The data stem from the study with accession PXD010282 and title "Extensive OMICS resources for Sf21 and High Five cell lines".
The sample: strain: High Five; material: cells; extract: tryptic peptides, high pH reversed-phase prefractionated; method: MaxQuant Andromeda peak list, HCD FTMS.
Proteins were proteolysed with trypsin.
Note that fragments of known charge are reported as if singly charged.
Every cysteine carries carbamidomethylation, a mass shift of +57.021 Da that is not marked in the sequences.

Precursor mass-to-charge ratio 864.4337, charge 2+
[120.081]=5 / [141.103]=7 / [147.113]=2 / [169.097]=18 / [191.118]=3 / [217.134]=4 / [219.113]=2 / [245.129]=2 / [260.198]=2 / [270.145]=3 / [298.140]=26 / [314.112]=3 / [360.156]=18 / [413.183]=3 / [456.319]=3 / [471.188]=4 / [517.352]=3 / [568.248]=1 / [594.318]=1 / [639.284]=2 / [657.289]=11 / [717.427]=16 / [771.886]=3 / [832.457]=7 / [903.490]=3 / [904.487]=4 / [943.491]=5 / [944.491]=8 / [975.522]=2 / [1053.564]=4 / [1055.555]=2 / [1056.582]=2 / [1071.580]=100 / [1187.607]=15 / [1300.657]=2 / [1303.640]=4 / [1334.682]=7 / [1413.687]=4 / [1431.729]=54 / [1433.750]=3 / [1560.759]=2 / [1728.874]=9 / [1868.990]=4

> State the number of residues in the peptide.
16 residues long.

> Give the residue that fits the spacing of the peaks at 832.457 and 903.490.
Peak-to-peak difference 71.033; matches alanine (A), residue mass 71.037.

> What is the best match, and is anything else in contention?
PAEPFDPAADAETLRK - confident

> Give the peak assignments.
immonium F 120.081 | a2 141.103 | y1 147.113 | b2 169.097 | int(PF-CO) 217.134 | int(PF) 245.129 | a3 270.145 | b3 298.140 | int(PFD) 360.156 | y4 517.352 | b6-H2O 639.284 | b6 657.289 | y6 717.427 | y7 832.457 | y8 903.490 | y10-H2O 1053.564 | y10 1071.580

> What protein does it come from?
Annexin (LOC118278138, A0A9R0DZT6, Spodoptera frugiperda), residues 17 to 32 (shared; other genes: 1).

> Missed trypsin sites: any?
1 found, after R15.

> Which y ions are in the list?
y1, y4, y6, y7, y8 and y10.